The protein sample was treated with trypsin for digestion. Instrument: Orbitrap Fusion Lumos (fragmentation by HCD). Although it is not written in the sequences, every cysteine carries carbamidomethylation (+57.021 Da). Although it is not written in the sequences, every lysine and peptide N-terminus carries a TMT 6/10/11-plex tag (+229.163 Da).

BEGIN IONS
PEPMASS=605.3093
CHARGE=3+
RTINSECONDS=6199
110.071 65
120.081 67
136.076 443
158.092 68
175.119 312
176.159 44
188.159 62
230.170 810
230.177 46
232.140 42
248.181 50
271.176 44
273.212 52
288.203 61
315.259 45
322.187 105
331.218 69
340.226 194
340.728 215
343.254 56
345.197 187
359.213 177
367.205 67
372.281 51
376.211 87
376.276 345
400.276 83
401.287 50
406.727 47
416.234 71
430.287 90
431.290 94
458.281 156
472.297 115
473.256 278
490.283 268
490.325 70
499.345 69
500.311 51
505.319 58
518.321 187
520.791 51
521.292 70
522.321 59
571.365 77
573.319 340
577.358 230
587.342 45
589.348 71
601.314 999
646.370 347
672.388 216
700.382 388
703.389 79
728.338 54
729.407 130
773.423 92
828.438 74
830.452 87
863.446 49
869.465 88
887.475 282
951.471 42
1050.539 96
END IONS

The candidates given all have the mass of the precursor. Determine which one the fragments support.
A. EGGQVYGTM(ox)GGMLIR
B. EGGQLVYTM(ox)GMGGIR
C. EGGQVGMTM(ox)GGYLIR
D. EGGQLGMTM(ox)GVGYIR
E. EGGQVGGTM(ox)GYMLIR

Final answer: A, EGGQVYGTM(ox)GGMLIR.

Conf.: confident
Marked peaks: {"136.08": "Y immonium", "158.09": "y1-NH3", "175.12": "y1", "230.17": "whole tag", "271.18": "y2-NH3", "288.20": "y2", "331.22": "a1", "359.21": "b1", "401.29": "y3", "416.23": "b2", "473.26": "b3", "573.32": "a4", "589.35": "y5", "601.31": "b4", "646.37": "y6", "672.39": "a5", "700.38": "b5", "729.41": "y7-CH4SO", "830.45": "y8-CH4SO", "863.45": "b6", "887.48": "y9-CH4SO", "951.47": "y9", "1050.54": "y10-CH4SO"}